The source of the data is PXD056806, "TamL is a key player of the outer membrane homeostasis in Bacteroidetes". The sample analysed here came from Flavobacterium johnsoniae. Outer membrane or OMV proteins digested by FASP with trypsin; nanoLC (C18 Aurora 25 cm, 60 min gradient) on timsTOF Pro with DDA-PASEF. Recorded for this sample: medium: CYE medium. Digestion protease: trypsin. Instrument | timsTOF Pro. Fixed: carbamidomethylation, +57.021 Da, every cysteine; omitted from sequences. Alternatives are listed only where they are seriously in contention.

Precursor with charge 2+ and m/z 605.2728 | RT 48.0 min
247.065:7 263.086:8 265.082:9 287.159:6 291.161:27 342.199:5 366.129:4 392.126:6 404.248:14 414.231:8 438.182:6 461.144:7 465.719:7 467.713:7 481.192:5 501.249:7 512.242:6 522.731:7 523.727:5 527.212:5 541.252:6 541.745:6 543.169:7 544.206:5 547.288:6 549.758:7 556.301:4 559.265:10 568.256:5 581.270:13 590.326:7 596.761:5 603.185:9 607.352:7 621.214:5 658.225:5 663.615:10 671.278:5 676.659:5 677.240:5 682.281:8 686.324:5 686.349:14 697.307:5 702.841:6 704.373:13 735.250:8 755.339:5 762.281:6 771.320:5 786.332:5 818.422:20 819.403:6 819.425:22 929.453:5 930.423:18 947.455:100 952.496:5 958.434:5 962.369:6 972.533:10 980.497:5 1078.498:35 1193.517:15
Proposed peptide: MMENNWLGSK
Certainty: 99%
Modified residues: none; Chemical formula: C51H80N14O16S2; Mass error: -0.6 ppm; Explained intensity: 47%
Labelled peaks:
mz,ion
263.086,b2
287.159,y5-NH3++
291.161,y3
392.126,b3
404.248,y4
465.719,y8-NH3++
590.326,y5
596.761,prec-NH3++
603.185,b5-NH3
686.349,y6-H2O
704.373,y6
818.422,y7
929.453,y8-H2O
930.423,y8-NH3
947.455,y8
1078.498,y9